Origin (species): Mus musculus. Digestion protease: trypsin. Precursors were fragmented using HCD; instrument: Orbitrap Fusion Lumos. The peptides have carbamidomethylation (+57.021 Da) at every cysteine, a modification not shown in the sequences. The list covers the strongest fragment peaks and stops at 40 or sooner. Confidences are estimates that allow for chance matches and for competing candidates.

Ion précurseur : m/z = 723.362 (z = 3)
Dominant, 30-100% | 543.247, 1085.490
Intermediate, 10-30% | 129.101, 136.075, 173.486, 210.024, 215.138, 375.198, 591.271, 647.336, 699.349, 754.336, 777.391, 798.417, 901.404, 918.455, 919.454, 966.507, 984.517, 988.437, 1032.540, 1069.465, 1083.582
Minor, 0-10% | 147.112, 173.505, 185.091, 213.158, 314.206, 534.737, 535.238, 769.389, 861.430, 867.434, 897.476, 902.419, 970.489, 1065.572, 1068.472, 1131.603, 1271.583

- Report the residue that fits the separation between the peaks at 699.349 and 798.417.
  They sit 99.068 apart, and that matches valine (V) (residue mass 99.068).

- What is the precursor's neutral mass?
  With 1.00728 as the proton mass, (m/z − 1.00728) × 3 = 2167.064 Da.

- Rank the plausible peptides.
  KPVVDCVVSVPSFYTDAER [very strong]

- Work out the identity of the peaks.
  1085.490 y9; 543.247 y9 2+; 966.507 b9-H2O; 798.417 b7; 988.437 y8; 754.336 y6; 1083.582 b10; 901.404 y7; 984.517 b9; 591.271 y5; 699.349 b6; 136.075 immonium Y; 375.198 y3; 1065.572 b10-H2O; 185.091 int. PS; 1068.472 y9-NH3; 535.238 y9-NH3 2+ 13C; 1271.583 y11; 534.737 y9-NH3 2+